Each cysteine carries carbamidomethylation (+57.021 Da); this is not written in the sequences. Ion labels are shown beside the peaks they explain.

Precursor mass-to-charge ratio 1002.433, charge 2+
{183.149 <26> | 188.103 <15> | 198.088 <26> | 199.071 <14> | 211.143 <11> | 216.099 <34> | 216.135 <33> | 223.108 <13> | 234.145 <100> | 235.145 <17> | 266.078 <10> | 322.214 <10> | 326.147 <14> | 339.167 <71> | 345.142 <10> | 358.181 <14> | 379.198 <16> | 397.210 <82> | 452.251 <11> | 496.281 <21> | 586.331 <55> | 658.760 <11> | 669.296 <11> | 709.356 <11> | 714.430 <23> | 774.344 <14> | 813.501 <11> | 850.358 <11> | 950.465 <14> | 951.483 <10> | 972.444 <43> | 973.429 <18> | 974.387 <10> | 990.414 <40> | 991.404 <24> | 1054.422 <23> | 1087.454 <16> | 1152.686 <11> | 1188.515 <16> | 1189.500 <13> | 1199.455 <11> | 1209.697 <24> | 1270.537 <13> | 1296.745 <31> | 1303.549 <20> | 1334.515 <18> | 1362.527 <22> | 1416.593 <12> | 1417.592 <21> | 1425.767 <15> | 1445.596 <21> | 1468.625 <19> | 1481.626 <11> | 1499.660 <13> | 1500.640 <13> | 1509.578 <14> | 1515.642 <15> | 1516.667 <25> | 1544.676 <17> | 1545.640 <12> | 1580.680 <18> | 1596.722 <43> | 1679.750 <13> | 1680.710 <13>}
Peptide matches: none found
Measured neutral mass: 2002.851 Da

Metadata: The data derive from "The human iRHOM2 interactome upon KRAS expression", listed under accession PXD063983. Sample source (organism): Homo sapiens. Experimental condition: material: cells (anti-HA immunoprecipitate); genotype: empty vector; treatment: GFP control; medium: DMEM high glucose with 10% FBS; extract: anti-HA pull-down, on-bead tryptic digest. The protease here was trypsin. How were the spectra acquired? On Q Exactive, using HCD.